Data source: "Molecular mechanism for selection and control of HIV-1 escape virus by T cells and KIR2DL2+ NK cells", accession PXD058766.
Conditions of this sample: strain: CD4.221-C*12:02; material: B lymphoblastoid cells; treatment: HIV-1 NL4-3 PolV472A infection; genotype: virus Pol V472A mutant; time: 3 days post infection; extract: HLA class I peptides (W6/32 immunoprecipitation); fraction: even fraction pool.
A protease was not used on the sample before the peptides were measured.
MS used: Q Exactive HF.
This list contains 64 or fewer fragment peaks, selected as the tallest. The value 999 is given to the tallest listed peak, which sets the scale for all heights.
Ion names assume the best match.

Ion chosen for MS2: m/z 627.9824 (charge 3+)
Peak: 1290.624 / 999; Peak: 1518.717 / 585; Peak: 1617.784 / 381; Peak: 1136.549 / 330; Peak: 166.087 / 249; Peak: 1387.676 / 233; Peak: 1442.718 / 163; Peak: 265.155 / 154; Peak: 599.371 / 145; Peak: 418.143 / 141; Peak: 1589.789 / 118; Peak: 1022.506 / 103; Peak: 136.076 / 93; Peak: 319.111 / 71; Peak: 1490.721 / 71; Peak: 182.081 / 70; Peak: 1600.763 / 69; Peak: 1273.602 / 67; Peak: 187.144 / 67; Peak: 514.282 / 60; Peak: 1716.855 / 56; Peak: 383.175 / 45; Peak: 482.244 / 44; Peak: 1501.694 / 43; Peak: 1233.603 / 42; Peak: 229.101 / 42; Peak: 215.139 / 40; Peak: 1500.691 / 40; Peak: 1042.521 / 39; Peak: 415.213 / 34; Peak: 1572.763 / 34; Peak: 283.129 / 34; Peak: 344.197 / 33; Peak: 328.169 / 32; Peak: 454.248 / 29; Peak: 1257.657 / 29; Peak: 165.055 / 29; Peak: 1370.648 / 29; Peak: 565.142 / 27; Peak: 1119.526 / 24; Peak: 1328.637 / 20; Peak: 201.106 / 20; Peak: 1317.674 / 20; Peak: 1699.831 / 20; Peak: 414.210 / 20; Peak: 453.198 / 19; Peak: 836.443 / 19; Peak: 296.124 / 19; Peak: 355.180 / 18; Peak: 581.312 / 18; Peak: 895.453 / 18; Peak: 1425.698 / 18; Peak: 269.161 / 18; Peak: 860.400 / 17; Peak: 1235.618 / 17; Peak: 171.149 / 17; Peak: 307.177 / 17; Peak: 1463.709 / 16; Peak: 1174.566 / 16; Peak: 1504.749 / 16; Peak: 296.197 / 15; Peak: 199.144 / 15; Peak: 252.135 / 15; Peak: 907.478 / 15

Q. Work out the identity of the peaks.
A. 1290.624 (b12) | 1518.717 (b14) | 1617.784 (b15) | 1136.549 (b10) | 166.087 (y1) | 1387.676 (b13) | 265.155 (y2) | 1589.789 (a15) | 1022.506 (b9) | 1490.721 (a14) | 1600.763 (b15-NH3) | 1273.602 (b12-NH3) | 1716.855 (b16) | 383.175 (internal PGPM) | 482.244 (internal PGPMV) | 1501.694 (b14-NH3) | 1233.603 (b11) | 229.101 (internal PM) | 328.169 (internal PMV) | 454.248 (b8^2+) | 1370.648 (b13-NH3) | 1119.526 (b10-NH3) | 201.106 (internal PM-CO) | 1699.831 (b16-NH3) | 836.443 (b7) | 581.312 (internal PGPMVV) | 171.149 (internal VV-CO) | 199.144 (internal VV) | 252.135 (internal PGP) | 907.478 (b8)

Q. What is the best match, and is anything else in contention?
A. KAFDRAFADNPGPMVVF (0.99)

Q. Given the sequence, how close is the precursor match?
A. The computed m/z is 627.9821; the error is therefore +0.5 ppm.

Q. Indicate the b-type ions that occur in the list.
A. b7, b8, b9, b10, b11, b12, b13, b14, b15 and b16.

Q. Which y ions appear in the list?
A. y1 and y2.